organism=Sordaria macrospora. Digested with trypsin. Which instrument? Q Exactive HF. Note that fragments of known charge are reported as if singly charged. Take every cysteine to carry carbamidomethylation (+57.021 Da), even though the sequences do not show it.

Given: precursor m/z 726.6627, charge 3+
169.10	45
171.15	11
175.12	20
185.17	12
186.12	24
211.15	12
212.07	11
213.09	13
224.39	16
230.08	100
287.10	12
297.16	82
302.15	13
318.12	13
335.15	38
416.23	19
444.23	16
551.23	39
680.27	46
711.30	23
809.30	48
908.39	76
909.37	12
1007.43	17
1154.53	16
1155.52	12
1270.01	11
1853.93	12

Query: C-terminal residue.
R, arginine.

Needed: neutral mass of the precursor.
2176.966 Da, from (m/z − 1.00728) × 3.

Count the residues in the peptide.
The peptide has 19 residues.

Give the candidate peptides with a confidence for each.
DNVNDGIPAQFVVEESECR
Confidence: 0.99
Next best: nothing close

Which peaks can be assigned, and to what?
y1 +R at 175.12; y2 +C at 335.15; y4 +SE at 551.23; y5 +E at 680.27; y6 +E at 809.30; y7 +V at 908.39; b2 +DN at 230.08; y2-17 at 318.12; b2-18 at 212.07; b7-17 at 711.30; int. PA at 169.10; int. NDG at 287.10; int. PAQ at 297.16; int. PAQF at 444.23

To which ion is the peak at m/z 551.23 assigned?
m/z: 551.23 | Ion: y4 | Description: the last 4 residues (SECR), charge 1+